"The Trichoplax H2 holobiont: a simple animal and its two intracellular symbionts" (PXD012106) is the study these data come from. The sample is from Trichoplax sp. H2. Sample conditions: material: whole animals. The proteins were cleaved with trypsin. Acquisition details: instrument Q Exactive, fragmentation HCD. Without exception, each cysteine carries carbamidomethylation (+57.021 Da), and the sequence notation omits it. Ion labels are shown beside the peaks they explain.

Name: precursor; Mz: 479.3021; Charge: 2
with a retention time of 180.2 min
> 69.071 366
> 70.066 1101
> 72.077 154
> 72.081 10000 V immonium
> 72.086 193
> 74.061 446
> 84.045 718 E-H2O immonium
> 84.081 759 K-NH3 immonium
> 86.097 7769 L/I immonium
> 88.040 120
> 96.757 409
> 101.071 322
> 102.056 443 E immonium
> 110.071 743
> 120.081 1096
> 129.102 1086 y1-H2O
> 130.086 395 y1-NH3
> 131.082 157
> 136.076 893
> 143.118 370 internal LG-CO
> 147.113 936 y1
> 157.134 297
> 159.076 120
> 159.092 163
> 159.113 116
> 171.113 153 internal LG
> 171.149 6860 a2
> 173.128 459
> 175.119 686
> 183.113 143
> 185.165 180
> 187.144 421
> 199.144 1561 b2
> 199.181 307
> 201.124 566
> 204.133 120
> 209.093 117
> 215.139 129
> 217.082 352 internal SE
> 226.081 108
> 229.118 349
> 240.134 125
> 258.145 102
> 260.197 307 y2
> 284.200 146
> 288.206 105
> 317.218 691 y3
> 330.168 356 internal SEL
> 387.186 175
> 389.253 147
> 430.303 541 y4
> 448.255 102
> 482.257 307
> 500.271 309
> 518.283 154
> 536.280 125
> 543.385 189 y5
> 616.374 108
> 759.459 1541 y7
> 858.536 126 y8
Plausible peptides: {"VVSELLGIK": 0.99}
Modified residues: none
Elemental formula: C44H80N10O13
Calculated monoisotopic mass: 956.5906 Da
Error: -1.0 ppm
Backbone bonds with an ion: 7 of 8
Observed mass: 956.590 Da